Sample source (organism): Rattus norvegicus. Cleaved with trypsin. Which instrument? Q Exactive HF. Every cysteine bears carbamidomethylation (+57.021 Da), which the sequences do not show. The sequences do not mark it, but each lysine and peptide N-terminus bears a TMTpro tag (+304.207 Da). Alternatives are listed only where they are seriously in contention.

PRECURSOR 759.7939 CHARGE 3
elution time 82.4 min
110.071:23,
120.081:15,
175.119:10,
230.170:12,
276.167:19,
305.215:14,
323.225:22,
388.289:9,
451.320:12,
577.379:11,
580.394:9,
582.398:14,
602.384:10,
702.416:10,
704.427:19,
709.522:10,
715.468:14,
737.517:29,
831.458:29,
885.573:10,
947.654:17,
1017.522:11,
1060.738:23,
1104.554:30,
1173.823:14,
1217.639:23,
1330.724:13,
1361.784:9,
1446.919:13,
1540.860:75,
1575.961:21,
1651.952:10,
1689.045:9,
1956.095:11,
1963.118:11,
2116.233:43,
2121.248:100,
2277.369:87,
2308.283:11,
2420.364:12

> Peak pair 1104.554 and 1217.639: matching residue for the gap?
The two peaks differ by 113.085; this matches leucine or isoleucine (L/I), residue mass 113.084.

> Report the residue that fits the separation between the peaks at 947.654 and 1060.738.
They sit 113.084 apart, and that matches leucine or isoleucine (L/I) (residue mass 113.084).

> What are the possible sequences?
KPLLLSADELALETR
Chance of being right: 0.99

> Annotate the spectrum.
y1 175.119 | y2 276.167 | tag ion 305.215 | y6 702.416 | a1 709.522 | b1 737.517 | y7 831.458 | b3 947.654 | y9 1017.522 | b4 1060.738 | y10 1104.554 | b5 1173.823 | y11 1217.639 | y12 1330.724 | b8 1446.919 | y14 1540.860 | b9 1575.961 | b10 1689.045 | p 2277.369